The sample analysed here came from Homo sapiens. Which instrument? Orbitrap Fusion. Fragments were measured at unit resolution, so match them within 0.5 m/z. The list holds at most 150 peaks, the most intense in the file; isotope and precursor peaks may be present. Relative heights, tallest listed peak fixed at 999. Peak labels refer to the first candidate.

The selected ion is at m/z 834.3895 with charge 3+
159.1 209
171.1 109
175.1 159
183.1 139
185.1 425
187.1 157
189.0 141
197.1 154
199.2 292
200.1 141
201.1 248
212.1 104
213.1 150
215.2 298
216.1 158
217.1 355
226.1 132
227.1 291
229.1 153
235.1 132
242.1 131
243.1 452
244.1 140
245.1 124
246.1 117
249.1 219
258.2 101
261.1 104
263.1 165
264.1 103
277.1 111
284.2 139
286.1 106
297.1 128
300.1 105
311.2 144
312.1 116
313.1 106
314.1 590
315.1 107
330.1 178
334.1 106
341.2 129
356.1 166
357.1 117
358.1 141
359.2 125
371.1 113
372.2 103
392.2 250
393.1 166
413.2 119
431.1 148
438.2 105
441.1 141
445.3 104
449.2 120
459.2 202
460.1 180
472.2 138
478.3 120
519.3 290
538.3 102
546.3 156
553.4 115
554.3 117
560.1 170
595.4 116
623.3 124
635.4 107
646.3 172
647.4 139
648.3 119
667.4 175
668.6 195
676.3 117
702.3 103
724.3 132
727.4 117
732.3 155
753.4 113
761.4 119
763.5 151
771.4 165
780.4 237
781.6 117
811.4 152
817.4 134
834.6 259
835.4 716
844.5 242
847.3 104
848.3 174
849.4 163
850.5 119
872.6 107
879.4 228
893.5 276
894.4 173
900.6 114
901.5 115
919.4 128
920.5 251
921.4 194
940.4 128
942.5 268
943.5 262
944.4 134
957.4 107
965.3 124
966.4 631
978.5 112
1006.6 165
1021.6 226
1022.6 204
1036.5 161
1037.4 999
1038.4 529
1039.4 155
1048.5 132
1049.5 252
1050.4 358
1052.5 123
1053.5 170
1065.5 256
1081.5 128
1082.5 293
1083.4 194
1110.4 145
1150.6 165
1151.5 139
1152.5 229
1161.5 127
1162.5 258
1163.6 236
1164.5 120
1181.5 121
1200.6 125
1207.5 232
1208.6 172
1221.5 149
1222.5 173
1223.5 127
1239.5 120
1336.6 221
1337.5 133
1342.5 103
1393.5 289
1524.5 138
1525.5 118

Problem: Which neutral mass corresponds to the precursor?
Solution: M = (m/z − 1.00728) × 3 = 2500.147 Da.

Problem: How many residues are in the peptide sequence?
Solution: The peptide has 21 residues.

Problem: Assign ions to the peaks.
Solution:
mz,ion
185.1,y1
189.0,a2
217.1,b2
314.1,y2
330.1,b3
459.2,b4
560.1,y4
811.4,y6
844.5,y14++
940.4,y7
1037.4,y8
1038.4,y8 iso1
1150.6,y9
1151.5,y9 iso1
1200.6,y20++
1207.5,y10
1208.6,y10 iso1
1336.6,y11
1337.5,y11 iso1
1524.5,y13
1525.5,y13 iso1

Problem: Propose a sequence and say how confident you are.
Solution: TDIELEIYGMEGIPEK[Label:13C(6)15N(2)]DMDER[Label:13C(6)15N(4)]
Reliability: 99%
Competing matches: none found

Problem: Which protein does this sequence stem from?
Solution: BUB3-interacting and GLEBS motif-containing protein ZNF207 (ZNF207, O43670), residues 73 to 93.

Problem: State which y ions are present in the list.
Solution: y1, y2, y4, y6, y7, y8, y9, y10, y11, y13, y14 and y20.